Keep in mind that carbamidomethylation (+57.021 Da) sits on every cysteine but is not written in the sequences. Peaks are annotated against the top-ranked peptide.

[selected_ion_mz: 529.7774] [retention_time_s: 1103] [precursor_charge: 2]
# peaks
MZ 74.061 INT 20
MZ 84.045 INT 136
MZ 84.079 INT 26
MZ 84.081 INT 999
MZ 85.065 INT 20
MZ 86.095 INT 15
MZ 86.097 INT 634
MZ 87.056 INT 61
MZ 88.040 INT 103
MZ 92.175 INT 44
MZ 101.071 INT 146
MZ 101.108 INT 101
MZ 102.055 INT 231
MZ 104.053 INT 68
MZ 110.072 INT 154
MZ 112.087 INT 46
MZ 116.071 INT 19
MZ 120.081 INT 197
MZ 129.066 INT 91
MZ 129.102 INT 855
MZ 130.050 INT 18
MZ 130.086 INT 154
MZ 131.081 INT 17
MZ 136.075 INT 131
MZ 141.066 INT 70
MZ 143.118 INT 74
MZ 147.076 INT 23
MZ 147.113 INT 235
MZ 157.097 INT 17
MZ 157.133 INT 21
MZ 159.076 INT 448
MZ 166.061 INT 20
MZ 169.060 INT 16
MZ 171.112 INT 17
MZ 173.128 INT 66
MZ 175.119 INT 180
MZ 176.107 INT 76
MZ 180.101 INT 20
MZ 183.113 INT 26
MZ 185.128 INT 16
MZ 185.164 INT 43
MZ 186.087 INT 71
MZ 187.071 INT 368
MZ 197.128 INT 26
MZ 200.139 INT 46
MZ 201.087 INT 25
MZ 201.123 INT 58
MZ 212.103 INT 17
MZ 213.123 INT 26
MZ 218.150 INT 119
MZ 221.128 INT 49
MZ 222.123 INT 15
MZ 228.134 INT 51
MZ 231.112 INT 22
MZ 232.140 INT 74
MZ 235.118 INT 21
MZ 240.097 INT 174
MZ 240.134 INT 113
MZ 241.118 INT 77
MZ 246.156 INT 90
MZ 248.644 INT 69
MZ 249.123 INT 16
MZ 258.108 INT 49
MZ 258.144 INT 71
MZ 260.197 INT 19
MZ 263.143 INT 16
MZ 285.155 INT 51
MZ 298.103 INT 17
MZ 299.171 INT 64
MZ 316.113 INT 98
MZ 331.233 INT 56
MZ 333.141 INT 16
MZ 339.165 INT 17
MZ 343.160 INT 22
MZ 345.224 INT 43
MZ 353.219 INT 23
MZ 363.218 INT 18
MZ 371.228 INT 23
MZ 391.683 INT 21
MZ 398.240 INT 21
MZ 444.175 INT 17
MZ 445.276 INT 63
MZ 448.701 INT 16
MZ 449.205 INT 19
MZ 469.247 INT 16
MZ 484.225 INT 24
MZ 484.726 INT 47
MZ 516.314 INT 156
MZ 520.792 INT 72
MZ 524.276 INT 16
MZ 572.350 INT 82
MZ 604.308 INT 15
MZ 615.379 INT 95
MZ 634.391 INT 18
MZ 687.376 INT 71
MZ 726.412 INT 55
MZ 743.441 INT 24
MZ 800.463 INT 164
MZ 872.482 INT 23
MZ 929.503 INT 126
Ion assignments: [(84.045, "imm E-H2O"), (84.081, "imm K-NH3"), (86.097, "imm L/I"), (87.056, "imm N"), (88.040, "a1"), (101.071, "imm Q"), (101.108, "imm K"), (102.055, "imm E"), (129.102, "y1-H2O"), (130.086, "y1-NH3"), (147.113, "y1"), (159.076, "a2"), (169.060, "b2-H2O"), (187.071, "b2"), (200.139, "y2-H2O"), (201.123, "y2-NH3"), (218.150, "y2"), (285.155, "internal VAN"), (298.103, "b3-H2O"), (299.171, "internal QVA"), (316.113, "b3"), (331.233, "y3"), (398.240, "internal VANI"), (444.175, "b4"), (445.276, "y4"), (516.314, "y5"), (615.379, "y6"), (726.412, "y7-NH3"), (743.441, "y7"), (872.482, "y8")]
Putative peptide: DAEQVANIAK, probability 0.99
Formula: C44H75N13O17 | Monoisotopic mass: 1057.5404 Da | Backbone bonds with an ion: 8 of 9 | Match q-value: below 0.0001 | Organism: Aliivibrio salmonicida | Observed mass: 1057.540 Da | Residues the ladder does not order: D1-A2
Likely co-fragmented peptide: KEIDNLIGR (2+), giving y1 175.119, y2 232.140, b2 258.144, y3 345.224, b3 371.228, y5 572.350, y6 687.376, y7 800.463, y8 929.503

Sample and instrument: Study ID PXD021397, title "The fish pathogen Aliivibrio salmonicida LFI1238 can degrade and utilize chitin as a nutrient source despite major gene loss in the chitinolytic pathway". Species sampled: Aliivibrio salmonicida LFI1238. Conditions of this sample: strain: LFI1238; medium: minimal medium with 1% beta-chitin as sole carbon source; time: mid-exponential phase. Proteins were cut into peptides with trypsin. Mass spectrometer Q Exactive, fragmentation HCD.